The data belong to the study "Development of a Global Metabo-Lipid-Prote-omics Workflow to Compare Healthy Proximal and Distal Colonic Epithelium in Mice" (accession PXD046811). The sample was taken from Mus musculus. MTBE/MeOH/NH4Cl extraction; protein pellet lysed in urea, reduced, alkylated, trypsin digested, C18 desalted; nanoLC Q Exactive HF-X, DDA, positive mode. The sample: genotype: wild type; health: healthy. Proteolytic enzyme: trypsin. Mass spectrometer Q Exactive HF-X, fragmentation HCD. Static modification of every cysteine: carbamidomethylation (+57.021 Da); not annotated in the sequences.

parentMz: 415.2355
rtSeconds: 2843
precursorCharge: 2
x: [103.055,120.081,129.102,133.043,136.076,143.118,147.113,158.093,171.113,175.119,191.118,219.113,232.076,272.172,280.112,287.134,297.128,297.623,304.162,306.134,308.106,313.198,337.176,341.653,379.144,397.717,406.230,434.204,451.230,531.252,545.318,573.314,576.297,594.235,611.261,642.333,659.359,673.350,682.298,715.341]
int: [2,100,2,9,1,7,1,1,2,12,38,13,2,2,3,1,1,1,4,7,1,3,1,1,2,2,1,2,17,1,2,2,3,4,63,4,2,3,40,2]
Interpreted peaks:
y(1)-NH3	158.093
y(1)	175.119
y(2)	272.172
p-H2O 2+	406.230
y(6)	673.350
ID: RDKASPR (confidence 70%)
Measured neutral mass: 828.456 Da